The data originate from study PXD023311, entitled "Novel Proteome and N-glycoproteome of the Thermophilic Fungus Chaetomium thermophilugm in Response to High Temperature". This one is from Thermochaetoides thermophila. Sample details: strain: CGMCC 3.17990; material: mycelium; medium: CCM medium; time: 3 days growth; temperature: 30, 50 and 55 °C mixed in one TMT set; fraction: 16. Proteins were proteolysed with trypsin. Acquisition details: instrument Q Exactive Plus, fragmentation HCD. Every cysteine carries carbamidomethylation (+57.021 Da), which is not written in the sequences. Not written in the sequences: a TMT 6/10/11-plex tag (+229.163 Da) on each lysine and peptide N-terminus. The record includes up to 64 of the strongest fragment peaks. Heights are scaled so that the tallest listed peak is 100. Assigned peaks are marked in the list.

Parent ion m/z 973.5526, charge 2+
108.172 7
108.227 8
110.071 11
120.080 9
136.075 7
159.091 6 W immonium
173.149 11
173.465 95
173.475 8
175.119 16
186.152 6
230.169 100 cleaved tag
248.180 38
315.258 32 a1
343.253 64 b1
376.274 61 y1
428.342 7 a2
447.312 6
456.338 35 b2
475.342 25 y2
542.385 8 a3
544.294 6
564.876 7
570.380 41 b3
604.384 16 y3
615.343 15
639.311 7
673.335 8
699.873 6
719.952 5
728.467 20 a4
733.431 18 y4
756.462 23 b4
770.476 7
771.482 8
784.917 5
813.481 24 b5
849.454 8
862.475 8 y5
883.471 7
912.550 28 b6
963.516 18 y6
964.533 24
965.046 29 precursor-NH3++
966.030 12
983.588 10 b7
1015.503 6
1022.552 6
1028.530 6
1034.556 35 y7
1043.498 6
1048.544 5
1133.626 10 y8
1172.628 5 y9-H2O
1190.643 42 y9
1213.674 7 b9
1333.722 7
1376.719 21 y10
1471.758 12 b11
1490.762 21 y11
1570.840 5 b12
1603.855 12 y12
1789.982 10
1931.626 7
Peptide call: IINWGVATEEEVK
Chance of being right: 0.99
PTMs: only the fixed ones
Intensity explained: 65%
Bond coverage: 12 of 12
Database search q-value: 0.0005
Measured neutral mass: 1945.091 Da
Residues whose order the peaks leave open: none